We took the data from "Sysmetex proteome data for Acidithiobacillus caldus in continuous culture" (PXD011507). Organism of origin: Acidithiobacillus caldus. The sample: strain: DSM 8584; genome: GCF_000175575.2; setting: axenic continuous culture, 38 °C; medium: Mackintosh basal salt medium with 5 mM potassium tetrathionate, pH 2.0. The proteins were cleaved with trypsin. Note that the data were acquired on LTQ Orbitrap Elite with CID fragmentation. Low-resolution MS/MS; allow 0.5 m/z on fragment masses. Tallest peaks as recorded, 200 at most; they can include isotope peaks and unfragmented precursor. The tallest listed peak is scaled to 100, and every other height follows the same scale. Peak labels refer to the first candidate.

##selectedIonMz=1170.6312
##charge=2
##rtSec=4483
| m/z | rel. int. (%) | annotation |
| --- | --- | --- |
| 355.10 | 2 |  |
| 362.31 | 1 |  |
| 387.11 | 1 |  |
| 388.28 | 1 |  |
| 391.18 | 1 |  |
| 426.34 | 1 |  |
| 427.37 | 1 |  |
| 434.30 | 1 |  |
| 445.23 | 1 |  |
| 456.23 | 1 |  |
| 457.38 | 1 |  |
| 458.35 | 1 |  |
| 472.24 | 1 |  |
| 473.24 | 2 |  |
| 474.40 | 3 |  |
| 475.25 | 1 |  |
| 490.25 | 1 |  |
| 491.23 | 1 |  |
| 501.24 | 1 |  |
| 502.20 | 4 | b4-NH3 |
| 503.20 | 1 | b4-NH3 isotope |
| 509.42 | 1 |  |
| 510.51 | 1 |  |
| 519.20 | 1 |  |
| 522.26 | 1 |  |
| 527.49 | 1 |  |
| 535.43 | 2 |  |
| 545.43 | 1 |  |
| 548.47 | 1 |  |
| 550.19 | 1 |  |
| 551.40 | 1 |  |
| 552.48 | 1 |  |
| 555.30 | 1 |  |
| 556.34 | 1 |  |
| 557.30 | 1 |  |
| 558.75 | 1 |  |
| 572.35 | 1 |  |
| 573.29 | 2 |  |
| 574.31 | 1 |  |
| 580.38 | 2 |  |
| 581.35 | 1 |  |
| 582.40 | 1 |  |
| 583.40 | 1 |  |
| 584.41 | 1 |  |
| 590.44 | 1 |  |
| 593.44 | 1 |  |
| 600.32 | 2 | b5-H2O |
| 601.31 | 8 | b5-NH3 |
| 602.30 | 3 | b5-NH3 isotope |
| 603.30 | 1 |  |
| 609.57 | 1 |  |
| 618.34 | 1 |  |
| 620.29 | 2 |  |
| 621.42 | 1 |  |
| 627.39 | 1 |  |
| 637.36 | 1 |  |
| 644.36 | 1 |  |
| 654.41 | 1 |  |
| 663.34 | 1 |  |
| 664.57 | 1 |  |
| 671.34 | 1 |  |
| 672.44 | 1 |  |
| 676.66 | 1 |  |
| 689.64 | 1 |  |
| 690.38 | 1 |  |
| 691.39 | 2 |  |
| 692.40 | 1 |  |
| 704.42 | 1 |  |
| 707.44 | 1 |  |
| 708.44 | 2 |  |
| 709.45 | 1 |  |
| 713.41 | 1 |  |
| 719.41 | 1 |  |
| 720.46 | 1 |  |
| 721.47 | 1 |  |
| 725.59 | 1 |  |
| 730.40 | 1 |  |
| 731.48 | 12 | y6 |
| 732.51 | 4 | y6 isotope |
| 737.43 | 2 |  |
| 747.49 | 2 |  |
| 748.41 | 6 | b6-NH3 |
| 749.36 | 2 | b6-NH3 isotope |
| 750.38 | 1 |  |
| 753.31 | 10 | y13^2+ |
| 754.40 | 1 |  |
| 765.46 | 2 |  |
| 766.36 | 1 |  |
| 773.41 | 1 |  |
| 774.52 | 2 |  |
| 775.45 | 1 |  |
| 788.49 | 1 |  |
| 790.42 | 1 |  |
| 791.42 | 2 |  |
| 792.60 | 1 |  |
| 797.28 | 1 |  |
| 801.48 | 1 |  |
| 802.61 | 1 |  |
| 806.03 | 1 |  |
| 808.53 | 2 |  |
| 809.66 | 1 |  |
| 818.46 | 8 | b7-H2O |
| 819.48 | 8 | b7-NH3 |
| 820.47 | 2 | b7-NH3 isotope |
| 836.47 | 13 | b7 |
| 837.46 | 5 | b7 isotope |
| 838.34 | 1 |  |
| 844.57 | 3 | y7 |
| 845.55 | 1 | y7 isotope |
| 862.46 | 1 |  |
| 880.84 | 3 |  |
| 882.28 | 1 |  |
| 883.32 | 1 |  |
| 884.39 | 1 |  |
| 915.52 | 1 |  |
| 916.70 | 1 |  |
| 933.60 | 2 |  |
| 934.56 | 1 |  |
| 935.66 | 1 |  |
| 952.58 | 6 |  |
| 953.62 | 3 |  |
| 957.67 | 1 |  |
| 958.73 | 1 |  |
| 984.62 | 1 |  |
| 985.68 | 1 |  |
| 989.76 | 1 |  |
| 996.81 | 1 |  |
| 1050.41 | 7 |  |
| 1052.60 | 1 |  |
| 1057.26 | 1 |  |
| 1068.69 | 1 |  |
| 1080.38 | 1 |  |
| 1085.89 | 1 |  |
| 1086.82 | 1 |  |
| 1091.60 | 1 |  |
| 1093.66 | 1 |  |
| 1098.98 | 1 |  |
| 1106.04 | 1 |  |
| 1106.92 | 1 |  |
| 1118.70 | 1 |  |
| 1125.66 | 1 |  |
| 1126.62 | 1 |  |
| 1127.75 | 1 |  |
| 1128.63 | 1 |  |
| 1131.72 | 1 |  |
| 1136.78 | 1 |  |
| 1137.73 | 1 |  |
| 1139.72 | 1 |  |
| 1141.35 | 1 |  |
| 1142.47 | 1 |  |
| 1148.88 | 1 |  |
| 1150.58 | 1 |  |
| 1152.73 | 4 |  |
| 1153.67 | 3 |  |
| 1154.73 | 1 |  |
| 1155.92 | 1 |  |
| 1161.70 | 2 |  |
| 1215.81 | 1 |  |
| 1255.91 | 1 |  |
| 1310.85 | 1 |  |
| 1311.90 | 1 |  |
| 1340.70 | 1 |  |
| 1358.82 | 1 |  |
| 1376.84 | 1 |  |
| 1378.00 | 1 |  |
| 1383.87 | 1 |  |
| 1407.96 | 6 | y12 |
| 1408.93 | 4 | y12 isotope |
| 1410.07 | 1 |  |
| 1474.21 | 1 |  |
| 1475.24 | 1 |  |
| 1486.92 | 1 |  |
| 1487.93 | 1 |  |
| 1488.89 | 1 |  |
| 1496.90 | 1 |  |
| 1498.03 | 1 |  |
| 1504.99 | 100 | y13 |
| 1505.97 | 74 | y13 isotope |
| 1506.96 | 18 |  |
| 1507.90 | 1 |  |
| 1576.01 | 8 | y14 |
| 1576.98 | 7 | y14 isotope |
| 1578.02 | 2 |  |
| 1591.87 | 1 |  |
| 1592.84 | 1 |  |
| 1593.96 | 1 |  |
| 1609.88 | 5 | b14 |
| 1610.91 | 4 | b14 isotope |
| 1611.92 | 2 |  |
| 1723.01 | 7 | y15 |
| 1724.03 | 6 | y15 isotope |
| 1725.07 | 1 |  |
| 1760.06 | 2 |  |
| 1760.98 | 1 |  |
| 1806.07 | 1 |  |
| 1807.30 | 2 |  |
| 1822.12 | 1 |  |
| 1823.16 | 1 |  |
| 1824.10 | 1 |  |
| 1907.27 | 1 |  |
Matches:
#1 QQDFVFAPPPQQLLPVTTWK (confidence 99%)
Mods: none | Chemical formula: C112H166N26O29 | Calculated monoisotopic mass: 2339.2314 Da | Precursor mass error: +7.0 ppm | Matched intensity: 62% | Bond coverage: 6 of 19 | From protein: Cytochrome P460 domain-containing protein (BAE27_11125, A0A1E7YLE3) | Residues the ladder does not order: Q1-V5, P9-L13, P15-K20